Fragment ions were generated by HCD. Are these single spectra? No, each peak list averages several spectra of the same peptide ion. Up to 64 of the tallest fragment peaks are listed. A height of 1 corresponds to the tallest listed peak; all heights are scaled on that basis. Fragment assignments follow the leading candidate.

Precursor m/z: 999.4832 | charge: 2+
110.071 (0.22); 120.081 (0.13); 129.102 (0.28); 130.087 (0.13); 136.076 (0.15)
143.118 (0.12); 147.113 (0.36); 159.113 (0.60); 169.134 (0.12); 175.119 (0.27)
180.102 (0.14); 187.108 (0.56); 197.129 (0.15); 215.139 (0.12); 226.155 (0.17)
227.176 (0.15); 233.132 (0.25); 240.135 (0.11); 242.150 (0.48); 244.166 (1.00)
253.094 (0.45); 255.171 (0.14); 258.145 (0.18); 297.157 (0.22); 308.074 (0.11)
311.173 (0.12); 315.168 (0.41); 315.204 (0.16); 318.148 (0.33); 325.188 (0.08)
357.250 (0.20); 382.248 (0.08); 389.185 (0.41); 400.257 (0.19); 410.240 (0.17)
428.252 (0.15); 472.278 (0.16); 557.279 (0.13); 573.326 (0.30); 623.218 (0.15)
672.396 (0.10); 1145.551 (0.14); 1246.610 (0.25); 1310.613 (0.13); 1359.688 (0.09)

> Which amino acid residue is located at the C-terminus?
Lysine (K)

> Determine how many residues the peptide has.
Length: 18 residues.

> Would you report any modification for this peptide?
Yes, modified as follows: oxidation on M6, carbamidomethylation on C11 and oxidation on M12.

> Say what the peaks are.
147.113 [y1 +K]; 244.166 [y2 +P]; 357.250 [y3 +L]; 472.278 [y4 +D]; 573.326 [y5 +T]; 672.396 [y6 +V]; 187.108 [b2 +SV]; 258.145 [b3 +A]; 315.168 [b4 +G]; 428.252 [b5 +L]; 129.102 [y1-H2O]; 130.087 [y1-NH3]; 226.155 [y2-H2O]; 1145.551 [y10-CH4SO]; 1246.610 [y11-CH4SO]; 1359.688 [y12-CH4SO]; 240.135 [b3-H2O]; 297.157 [b4-H2O]; 410.240 [b5-H2O]; 557.279 [b6-H2O]; 159.113 [a2]; 400.257 [a5]; 197.129 [int IT-H2O]; 215.139 [int IT]; 242.150 [int AGL]; 308.074 [int C[Carbamidomethyl]M[Oxidation]]; 318.148 [int GLM[Oxidation]]; 389.185 [int AGLM[Oxidation]]

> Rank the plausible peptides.
SVAGLM[Oxidation]ITTEC[Carbamidomethyl]M[Oxidation]VTDLPK
Reliability: very high

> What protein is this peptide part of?
Chaperonin GroEL (groEL, P0A6F5), residues 509 to 526.

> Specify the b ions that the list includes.
b2, b3, b4 and b5.

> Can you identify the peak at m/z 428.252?
m/z 428.252 is b5: the first 5 residues (SVAGL), charge 1+.